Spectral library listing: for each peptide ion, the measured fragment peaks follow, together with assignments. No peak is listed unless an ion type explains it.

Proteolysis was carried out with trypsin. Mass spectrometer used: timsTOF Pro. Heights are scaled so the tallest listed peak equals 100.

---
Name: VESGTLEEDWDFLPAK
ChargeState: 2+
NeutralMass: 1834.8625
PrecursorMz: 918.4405
ms2:
  315.200: 36  # y3
  316.148: 12  # b3
  410.274: 6  # y4-H2O
  559.309: 8  # a6
  575.352: 9  # y5
  587.300: 15  # b6
  688.351: 6  # a7
  690.374: 19  # y6
  716.342: 17  # b7
  804.382: 16  # y14 2+
  876.456: 19  # y7
  1120.519: 44  # y9
  1502.712: 7  # y13-H2O
  1835.857: 100  # prec
Probability correct: 0.99

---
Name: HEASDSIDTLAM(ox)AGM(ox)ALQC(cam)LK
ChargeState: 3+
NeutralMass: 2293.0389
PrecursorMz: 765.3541
ms2:
  361.659: 6  # b7-H2O 2+
  420.225: 17  # y3
  526.236: 31  # b10-H2O 2+
  540.202: 16  # b5
  548.286: 18  # y4
  561.755: 5  # b11-H2O 2+
  577.772: 10  # y10 2+
  609.225: 21  # b6-H2O
  627.240: 33  # b6
  644.285: 10  # b12 2+
  661.369: 19  # y5
  669.832: 5  # y12 2+
  722.309: 25  # b7-H2O
  732.405: 39  # y6
  740.320: 38  # b7
  815.442: 5  # y7-CH4SO
  855.346: 71  # b8
  879.447: 6  # y7
  936.463: 82  # y8
  938.385: 58  # b9-H2O
  943.499: 12  # y9-CH4SO
  956.396: 90  # b9
  990.470: 9  # y9-NH3
  1007.504: 50  # y9
  1041.481: 8  # a10
  1069.478: 62  # b10
  1090.536: 7  # y10-CH4SO
  1122.500: 11  # b11-H2O
  1140.514: 100  # b11
  1154.538: 38  # y10
  1161.570: 32  # y11-CH4SO
  1225.572: 12  # y11
  1415.608: 23  # b14
  2139.970: 17  # y20-NH3
Probability correct: 0.99

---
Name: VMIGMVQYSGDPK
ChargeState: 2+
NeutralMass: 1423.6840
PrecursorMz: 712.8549
ms2:
  302.152: 6  # int MIG
  373.228: 7  # a4
  401.220: 30  # b4
  423.151: 8  # int YSGD
  503.245: 20  # y5
  504.264: 11  # a5
  532.263: 19  # b5
  666.306: 38  # y6
  759.389: 7  # b7
  794.367: 70  # y7
  893.433: 54  # y8
  1024.475: 25  # y9
  1081.495: 100  # y10
  1194.581: 29  # y11
  1424.682: 19  # prec
Probability correct: 0.90

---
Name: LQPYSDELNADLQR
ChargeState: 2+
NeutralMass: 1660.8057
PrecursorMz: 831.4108
ms2:
  416.266: 2  # y3
  463.180: 1  # int PYSD
  531.286: 2  # y4
  592.222: 2  # int PYSDE
  602.323: 3  # y5
  716.365: 8  # y6
  829.451: 5  # y7
  958.495: 2  # y8
  1073.514: 2  # y9
  1074.518: 2  # y9 13C
  1160.553: 4  # y10
  1323.635: 2  # y11
  1402.653: 8  # y12-H2O
  1420.668: 100  # y12
  1548.742: 2  # y13
  1661.803: 13  # prec
Probability correct: 0.99

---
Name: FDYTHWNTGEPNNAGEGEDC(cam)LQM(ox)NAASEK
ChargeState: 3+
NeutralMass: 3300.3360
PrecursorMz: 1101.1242
ms2:
  434.222: 1  # y4
  505.261: 1  # y5
  619.302: 2  # y6
  664.271: 1  # b5
  766.339: 2  # y7
  827.833: 1  # y15 2+
  894.397: 3  # y8
  964.395: 1  # b7
  1001.899: 1  # b18-NH3 2+
  1251.503: 6  # b10
  1282.534: 2  # y11
  1468.601: 2  # y13
  1597.652: 1  # y14
  1647.684: 4  # b14
  1725.717: 1  # y16
  1816.733: 1  # b16-NH3
  1833.742: 3  # b16
  1839.746: 1  # y17
  2019.809: 2  # b18
  2033.825: 2  # y19-NH3
  2050.838: 12  # y19
  2236.904: 2  # y21
  2294.858: 1  # b20
  2337.947: 2  # y22
  2536.003: 2  # b22
  2683.034: 2  # b23
  2868.129: 3  # b25
  2939.164: 3  # b26
  3301.338: 100  # prec
Probability correct: 0.99